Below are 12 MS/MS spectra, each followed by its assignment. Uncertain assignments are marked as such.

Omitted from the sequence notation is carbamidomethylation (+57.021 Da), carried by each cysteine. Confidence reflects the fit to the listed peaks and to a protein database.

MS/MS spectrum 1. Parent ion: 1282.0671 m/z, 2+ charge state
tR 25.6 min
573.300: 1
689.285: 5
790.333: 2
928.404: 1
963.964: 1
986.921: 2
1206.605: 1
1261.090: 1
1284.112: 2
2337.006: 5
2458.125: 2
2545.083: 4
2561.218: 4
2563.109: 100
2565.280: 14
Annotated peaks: 689.285 y5; 790.333 y6 +T; 986.921 y18²⁺; 2337.006 y22; 573.300 b6-H2O; 2563.109 precursor
Peptide candidates: {"EPPPLGPGGPGEELDSEDTPPCCR": "60%"}

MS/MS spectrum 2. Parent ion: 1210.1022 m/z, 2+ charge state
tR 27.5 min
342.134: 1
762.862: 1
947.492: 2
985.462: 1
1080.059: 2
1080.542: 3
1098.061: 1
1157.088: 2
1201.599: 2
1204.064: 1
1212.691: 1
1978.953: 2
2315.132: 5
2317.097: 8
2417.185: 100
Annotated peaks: 1978.953 y17; 985.462 b17-H2O²⁺; 1201.599 precursor-NH3²⁺
Peptide candidates: {"AQQIHSQSSQQYPLYDLDLGK": "60%"}

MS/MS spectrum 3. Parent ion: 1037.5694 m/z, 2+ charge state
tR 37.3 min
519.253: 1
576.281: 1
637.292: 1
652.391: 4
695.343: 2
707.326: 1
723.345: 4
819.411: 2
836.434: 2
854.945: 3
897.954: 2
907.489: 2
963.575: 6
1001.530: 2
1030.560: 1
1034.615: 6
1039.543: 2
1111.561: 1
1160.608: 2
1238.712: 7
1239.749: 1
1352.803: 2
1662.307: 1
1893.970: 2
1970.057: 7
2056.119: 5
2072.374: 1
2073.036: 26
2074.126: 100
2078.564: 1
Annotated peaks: 652.391 y5; 963.575 y8 +PTI; 1034.615 y9 +A; 1238.712 y11 +GF; 907.489 y17²⁺; 519.253 b5; 576.281 b6 +G; 723.345 b7 +F; 836.434 b8 +I; 1111.561 b11 +GFA; 819.411 b8-NH3; 2074.126 precursor
Peptide candidates: {"FLNSGGFIGFAPTIHQIVR": "90%"}

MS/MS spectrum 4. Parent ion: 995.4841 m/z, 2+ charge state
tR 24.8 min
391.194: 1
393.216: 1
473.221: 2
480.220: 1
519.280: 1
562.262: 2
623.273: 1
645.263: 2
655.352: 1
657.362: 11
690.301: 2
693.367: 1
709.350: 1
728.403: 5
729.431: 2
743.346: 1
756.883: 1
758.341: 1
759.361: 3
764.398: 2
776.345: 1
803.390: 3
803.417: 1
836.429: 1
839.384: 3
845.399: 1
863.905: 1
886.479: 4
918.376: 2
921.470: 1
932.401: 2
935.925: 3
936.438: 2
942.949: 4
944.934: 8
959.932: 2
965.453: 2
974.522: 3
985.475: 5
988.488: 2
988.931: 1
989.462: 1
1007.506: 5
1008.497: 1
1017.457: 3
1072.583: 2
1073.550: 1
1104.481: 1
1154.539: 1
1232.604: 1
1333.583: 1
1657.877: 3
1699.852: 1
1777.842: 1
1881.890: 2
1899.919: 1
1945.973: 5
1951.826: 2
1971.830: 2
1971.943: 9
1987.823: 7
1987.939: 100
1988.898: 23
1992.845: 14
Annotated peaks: 657.362 y6; 728.403 y7 +A; 886.479 y9 +GT; 1072.583 y11 +VS; 1232.604 y12 +C; 759.361 y15²⁺ +GDL; 839.384 y16²⁺ +C; 473.221 b5; 645.263 b7 +GD; 758.341 b8 +L; 918.376 b9 +C; 1017.457 b10 +V; 1104.481 b11 +S; 1333.583 b14 +GTA
Peptide candidates: {"GGVVCGDLCVSGTAPAVNTR": "90%"}

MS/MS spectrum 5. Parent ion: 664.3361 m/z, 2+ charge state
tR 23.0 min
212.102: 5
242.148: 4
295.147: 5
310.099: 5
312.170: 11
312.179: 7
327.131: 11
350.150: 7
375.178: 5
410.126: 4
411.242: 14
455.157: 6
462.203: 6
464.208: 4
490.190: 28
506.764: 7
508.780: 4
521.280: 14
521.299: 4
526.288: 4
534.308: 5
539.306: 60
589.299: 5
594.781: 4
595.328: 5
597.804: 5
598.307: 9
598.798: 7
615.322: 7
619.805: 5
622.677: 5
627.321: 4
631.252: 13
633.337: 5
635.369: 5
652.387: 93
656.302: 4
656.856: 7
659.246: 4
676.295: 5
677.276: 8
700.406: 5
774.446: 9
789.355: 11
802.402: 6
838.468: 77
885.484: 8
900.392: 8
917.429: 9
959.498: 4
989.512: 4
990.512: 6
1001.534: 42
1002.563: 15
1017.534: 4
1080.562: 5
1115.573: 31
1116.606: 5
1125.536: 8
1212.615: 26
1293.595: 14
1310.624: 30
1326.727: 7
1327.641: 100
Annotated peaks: 312.179 y2 +HR; 411.242 y3 +V; 539.306 y4 +Q; 652.387 y5 +I; 838.468 y6 +W; 1001.534 y7 +Y; 1115.573 y8 +N; 1212.615 y9 +P; 327.131 b3 +DPN; 490.190 b4 +Y; 789.355 b6 +WI; 917.429 b7 +Q; 295.147 y2-NH3; 635.369 y5-NH3; 598.307 y9-NH3²⁺; 310.099 b3-NH3; 659.246 b5-NH3; 900.392 b7-NH3; 212.102 int PN; 242.148 int IQ; 350.150 int YW
Peptide candidates: {"DPNYWIQVHR": "99%"}

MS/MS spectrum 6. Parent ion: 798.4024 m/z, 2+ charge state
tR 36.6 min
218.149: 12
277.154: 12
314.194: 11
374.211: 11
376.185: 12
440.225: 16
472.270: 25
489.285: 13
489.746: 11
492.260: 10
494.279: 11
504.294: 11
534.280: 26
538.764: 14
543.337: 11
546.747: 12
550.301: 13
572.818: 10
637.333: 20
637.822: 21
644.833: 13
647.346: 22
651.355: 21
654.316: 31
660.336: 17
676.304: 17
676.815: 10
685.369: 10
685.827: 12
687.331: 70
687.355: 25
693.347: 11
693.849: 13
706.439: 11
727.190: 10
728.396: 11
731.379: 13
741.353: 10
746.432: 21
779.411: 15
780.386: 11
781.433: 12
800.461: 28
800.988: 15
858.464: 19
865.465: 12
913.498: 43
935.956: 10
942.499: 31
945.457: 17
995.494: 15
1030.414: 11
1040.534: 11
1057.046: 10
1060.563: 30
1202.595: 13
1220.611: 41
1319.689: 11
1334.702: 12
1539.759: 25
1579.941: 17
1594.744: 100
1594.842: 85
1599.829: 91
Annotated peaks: 218.149 y2 +AK; 687.331 y6; 913.498 y8 +LL; 1060.563 y9 +F; 1220.611 y10 +C; 1319.689 y11 +V; 660.336 y11²⁺; 376.185 b3 +EFV; 1202.595 y10-H2O
Peptide candidates: {"EFVCFLLQEDPAK": "98%"}

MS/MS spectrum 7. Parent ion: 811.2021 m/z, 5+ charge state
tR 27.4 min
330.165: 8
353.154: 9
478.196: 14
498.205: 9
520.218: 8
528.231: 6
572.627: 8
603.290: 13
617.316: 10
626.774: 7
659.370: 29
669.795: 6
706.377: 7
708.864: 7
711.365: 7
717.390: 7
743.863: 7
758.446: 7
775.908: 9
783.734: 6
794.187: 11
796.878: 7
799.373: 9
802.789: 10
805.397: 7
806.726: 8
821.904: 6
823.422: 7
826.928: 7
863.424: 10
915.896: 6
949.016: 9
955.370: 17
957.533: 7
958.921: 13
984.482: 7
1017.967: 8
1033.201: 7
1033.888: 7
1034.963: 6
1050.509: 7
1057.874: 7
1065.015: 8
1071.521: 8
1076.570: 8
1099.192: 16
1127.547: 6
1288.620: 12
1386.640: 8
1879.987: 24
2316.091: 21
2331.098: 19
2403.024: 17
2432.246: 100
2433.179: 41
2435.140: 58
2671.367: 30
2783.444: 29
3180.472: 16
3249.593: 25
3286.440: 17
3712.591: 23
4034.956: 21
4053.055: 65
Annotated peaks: 659.370 y6; 758.446 y7 +V; 2783.444 y25; 1033.201 y28³⁺ +VNT; 955.370 b9; 478.196 b9²⁺
Peptide candidates: {"GCQHSQGAEVNTISEHTETLHLSPHITTDLVVQGVEK": "60%"}

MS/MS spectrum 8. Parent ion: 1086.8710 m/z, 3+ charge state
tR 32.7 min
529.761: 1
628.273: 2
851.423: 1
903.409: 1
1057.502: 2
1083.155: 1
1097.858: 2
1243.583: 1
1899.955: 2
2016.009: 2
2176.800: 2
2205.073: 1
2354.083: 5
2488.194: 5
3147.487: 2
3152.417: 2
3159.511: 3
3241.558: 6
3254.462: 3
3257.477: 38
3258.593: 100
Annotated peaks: 1057.502 y9; 1243.583 y10 +W; 2488.194 y21; 2016.009 b19; 851.423 b9-NH3; 3258.593 precursor
Peptide candidates: {"LGTSGLNQPTFQQTDLSQVWPEANQHFSK": "60%"}

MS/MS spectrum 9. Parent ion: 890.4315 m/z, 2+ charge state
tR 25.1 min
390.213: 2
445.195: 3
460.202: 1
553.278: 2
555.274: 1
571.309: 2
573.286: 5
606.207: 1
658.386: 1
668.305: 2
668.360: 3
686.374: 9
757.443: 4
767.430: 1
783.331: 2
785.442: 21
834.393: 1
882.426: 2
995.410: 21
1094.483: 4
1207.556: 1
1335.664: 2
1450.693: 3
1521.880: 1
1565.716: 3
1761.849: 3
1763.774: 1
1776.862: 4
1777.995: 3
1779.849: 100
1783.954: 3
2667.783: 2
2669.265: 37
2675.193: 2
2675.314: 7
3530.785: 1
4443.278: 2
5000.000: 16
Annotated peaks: 390.213 y3 +WGK; 553.278 y4 +Y; 668.305 y5 +D; 783.331 y6 +D; 995.410 y8 +PD; 1094.483 y9 +V; 1207.556 y10 +L; 1335.664 y11 +K; 1450.693 y12 +D; 1565.716 y13 +D; 445.195 b4; 573.286 b5 +K; 686.374 b6 +L; 785.442 b7 +V; 555.274 b5-H2O; 668.360 b6-H2O; 767.430 b7-H2O; 757.443 a7; 1779.849 precursor; 460.202 int TDDK; 606.207 int PDDDY
Peptide candidates: {"LTDDKLVPDDDYWGK": "99%"}

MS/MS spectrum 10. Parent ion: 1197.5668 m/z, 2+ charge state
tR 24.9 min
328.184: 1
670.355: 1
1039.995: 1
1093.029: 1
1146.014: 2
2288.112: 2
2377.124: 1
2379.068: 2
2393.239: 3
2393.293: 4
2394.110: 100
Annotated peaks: 328.184 b3 +VEV; 2394.110 precursor
Peptide candidates: {"VEVKPYVLDDQLCDECQGAR": "60%"}

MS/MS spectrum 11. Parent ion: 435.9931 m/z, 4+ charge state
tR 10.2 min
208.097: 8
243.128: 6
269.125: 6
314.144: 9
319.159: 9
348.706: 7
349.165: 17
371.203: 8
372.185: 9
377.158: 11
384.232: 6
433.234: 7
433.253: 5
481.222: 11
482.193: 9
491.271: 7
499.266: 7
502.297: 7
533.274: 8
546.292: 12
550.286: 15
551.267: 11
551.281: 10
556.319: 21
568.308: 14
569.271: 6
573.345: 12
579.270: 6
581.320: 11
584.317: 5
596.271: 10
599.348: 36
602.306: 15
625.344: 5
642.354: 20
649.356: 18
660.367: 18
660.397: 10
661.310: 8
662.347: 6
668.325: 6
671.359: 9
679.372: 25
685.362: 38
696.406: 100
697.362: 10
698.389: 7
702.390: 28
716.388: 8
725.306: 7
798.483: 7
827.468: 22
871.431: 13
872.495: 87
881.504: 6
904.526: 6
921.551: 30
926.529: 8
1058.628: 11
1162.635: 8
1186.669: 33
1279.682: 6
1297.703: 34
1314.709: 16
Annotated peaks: 502.297 y4; 599.348 y5 +P; 696.406 y6 +P; 348.706 y6²⁺; 921.551 y8 +PK; 1058.628 y9 +H; 1186.669 y11 +GA; 1314.709 y12 +Q; 371.203 y3-H2O; 372.185 y3-NH3; 679.372 y6-NH3; 904.526 y8-NH3; 1297.703 y12-NH3; 649.356 y12-NH3²⁺; 314.144 int QGGA
Peptide candidates: {"LQGGAQGAHPKPPLQNK": "90%"}

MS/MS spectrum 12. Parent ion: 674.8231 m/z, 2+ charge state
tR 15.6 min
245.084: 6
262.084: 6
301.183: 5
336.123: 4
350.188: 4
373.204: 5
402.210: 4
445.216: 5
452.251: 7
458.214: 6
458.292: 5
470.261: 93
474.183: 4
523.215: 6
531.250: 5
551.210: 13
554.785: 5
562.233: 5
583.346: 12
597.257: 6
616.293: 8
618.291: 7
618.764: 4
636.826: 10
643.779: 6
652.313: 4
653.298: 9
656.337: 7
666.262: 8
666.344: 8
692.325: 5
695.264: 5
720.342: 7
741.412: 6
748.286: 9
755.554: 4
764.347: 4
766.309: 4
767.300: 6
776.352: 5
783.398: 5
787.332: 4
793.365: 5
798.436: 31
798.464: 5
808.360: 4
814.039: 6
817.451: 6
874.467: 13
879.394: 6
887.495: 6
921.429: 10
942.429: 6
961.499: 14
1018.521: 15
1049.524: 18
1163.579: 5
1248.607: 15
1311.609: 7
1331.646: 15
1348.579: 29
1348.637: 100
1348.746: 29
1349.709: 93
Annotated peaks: 373.204 y3 +PEK; 470.261 y4 +P; 583.346 y5 +L; 741.412 y7 +SA; 798.436 y8 +G; 961.499 y9 +Y; 1018.521 y10 +G; 551.210 b6; 695.264 b8 +GS; 452.251 y4-H2O; 748.286 b9-H2O; 523.215 a6; 1348.637 precursor
Peptide candidates: {"ADGSGYGSALPPEK": "99%"}

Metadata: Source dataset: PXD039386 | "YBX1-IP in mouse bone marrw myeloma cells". The sample derives from Mus musculus. Cell lysis, YBX1 immunoprecipitation, SDS-PAGE, in-gel reduction (DTT), alkylation (iodoacetamide) and trypsin digestion, peptide extraction with acetonitrile/formic acid; LC-MS/MS on Q Exactive HF. The sample: material: bone marrow myeloma cells; treatment: immunoprecipitation with anti-YBX1 antibody; extract: YBX1 immunoprecipitate, in-gel trypsin digest. Enzyme: trypsin. Fragmentation by CID; spectra measured on Q Exactive HF.